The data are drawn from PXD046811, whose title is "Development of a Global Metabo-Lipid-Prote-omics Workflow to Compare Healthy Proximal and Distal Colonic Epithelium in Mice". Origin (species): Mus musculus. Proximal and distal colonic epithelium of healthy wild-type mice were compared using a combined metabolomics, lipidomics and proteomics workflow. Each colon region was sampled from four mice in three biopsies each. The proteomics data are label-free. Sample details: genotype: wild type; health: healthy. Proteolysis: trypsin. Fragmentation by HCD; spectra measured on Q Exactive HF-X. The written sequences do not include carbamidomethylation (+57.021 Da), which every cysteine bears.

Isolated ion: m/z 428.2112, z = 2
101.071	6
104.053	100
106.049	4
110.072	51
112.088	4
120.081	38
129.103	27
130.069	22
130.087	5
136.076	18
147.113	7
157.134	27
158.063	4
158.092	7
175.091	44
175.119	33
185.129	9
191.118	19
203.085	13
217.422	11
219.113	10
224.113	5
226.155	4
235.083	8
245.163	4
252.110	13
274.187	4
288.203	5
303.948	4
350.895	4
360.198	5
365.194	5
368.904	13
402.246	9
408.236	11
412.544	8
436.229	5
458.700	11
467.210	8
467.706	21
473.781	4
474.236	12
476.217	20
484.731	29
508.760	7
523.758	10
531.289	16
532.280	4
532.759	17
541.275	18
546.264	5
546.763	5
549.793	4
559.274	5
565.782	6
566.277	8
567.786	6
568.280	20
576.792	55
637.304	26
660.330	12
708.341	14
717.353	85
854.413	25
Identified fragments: 175.119 (y1 +R); 360.198 (y3 +GQ); 474.236 (y4 +N); 637.304 (y5 +Y); 708.341 (y6 +A); 219.113 (b2 +FA); 158.092 (y1-NH3); 191.118 (a2); 101.071 (immonium Q); 112.088 (immonium R-NH3); 120.081 (immonium F); 136.076 (immonium Y)
Top candidate: FAYNGQR
Match probability: 0.99
Theoretical neutral mass: 854.4035 Da
Mass error: +5.1 ppm
Protein's organism: Mus musculus
Observed mass: 854.408 Da
Stretches of unproven order: G5-Q6
Probable co-eluting peptide: MALNHGEEQVR, 3+, precursor 428.54. Ions: 203.085 (b2); 274.187 (y2); 402.246 (y3); 531.289 (y4); 660.330 (y5); 717.353 (y6); 854.413 (y7)